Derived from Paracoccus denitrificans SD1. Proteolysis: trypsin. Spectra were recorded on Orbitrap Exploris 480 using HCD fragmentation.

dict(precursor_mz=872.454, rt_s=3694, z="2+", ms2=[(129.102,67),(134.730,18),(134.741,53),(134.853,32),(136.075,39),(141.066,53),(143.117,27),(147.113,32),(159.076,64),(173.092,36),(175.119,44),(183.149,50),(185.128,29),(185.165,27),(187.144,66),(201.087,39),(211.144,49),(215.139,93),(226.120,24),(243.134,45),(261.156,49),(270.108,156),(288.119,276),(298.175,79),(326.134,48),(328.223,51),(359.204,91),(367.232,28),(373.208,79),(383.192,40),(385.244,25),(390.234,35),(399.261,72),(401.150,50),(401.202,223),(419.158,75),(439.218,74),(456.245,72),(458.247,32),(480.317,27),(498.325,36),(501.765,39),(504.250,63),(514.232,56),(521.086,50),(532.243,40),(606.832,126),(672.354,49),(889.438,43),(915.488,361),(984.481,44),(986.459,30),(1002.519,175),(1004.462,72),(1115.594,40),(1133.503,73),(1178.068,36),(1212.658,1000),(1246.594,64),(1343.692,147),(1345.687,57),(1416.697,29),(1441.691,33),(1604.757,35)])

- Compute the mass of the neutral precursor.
  In daltons, 1742.893, from (m/z − 1.00728) × 2.

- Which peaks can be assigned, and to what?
  175.119  y1
359.204  y3
915.488  y9
458.247  y9++
1002.519  y10
501.765  y10++
1115.594  y11
1212.658  y12
606.832  y12++
1343.692  y13
672.354  y13++
159.076  b2
288.119  b3
401.202  b4
532.243  b5
141.066  b2-H2O
270.108  b3-H2O
383.192  b4-H2O
514.232  b5-H2O
373.208  a4
504.250  a5
183.149  internal-PL-CO
211.144  internal-PL
215.139  internal-EI-CO
243.134  internal-EI
298.175  internal-PLS

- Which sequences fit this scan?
  GTEIMPLSPGTTSLPSR (almost certain)

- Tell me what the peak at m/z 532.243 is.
  m/z 532.243 is identified as b5, representing the first 5 residues (GTEIM), charge 1+.

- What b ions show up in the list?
  b2, b3, b4 and b5.

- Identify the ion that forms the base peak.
  m/z 1212.658 is identified as y12, representing the last 12 residues (PLSPGTTSLPSR), charge 1+.